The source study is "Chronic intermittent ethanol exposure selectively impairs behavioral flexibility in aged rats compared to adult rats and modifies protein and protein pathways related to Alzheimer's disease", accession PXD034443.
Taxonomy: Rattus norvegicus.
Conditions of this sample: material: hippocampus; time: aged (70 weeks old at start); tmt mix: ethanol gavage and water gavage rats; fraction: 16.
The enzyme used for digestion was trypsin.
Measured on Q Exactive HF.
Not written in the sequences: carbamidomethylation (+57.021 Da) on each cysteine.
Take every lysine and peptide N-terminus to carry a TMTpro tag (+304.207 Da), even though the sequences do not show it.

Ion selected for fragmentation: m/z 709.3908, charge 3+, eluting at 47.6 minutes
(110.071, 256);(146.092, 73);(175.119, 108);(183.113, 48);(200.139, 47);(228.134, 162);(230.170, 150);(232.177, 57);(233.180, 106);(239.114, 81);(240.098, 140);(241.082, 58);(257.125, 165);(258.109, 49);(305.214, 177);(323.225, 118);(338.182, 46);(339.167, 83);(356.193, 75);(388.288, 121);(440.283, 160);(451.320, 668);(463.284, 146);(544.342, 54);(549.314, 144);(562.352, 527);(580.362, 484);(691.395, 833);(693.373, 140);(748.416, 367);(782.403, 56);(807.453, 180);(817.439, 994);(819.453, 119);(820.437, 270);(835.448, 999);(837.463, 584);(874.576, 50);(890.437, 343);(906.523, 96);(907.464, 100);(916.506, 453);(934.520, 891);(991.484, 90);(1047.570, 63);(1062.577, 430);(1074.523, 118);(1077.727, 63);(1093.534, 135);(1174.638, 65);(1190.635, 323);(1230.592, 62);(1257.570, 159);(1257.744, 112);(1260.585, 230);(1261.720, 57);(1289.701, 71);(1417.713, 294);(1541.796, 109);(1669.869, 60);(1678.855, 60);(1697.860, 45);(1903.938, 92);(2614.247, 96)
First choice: GTVEGSVQQVQEEK (confidence 99%)
Mods: only the fixed ones; Molecular formula: C78[13C]14H154N20[15N]4O32; Mass error: -0.3 ppm; Bond coverage: 11 of 13; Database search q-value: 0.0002; Protein: PHD finger protein 24 (Phf24, A0A8I6GMB9); Position in protein: 46-59; Protein's organism: Rattus norvegicus; Measured neutral mass: 2125.151 Da
Peak annotations: y1 451.320, y2 580.362, y4 837.463, b2 463.284, b3 562.352, b4 691.395, b5 748.416, b6 835.448, b7 934.520, b8 1062.577, b9 1190.635, b10 1289.701, y4-18 819.453, y4-17 820.437, y6-17 1047.570, y7-18 1174.638, b3-18 544.342, b6-18 817.439, b7-18 916.506, a6 807.453, a7 906.523, int VQ-28 200.139, int VQ 228.134, int QE-18 240.098, int QQ 257.125, int QE 258.109, int VQQ 356.193, tag ion 305.214